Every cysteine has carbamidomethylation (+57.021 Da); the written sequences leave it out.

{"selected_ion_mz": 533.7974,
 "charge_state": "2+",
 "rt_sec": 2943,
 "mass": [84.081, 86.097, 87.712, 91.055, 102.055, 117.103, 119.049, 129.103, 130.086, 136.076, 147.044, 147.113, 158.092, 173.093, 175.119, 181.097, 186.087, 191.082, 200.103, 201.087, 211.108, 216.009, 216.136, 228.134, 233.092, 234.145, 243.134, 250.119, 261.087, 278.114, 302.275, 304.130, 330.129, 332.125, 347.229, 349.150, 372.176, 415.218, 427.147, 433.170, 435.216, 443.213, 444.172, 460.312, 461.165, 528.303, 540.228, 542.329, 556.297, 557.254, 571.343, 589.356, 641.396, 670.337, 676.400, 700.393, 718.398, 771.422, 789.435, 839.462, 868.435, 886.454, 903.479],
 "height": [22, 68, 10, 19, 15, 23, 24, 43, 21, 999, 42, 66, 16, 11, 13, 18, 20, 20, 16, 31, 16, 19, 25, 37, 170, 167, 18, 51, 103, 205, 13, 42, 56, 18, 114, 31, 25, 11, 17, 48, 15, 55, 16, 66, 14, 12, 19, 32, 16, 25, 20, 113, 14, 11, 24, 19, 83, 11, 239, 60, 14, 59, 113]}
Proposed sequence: VQYSLTSIR
Reliability: 0.95
Mods: none
Chemical formula: C47H79N13O15
Calculated monoisotopic mass: 1065.5819 Da
Error: -1.5 ppm
Matched intensity: 33%
Cleavages seen: 3 of 8
Protein: 40S ribosomal protein S18 (Esi_0174_0006, D8LGL2)
Protein positions: 66-74
Organism: Ectocarpus siliculosus
Observed mass: 1065.580 Da
Order taken from the database: V1-Q2, S4-I8
Peak annotations: imm. L/I (86.097); imm. Y (136.076); y1-NH3 (158.092); y1 (175.119); b2-NH3 (211.108); b2 (228.134); y6 (676.400); y7 (839.462)
Probable second peptide in the scan: YNAEELLSK, charge 2, m/z 533.77; its peaks: y1 (147.113); y2 (234.145); b2 (278.114); y3 (347.229); b3 (349.150); y4 (460.312); y5 (589.356); y6 (718.398); y7 (789.435); y8 (903.479)

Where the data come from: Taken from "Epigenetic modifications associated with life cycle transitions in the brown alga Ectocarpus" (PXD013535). The sample material stems from Ectocarpus siliculosus. Experimental condition: strain: Ec32; material: histones from isolated nuclei; extract: acid-extracted histones, SDS-PAGE gel band, protease digest. Protein digestion was performed with trypsin. The peptide ions were fragmented by HCD; the mass spectrometer was Q Exactive HF-X.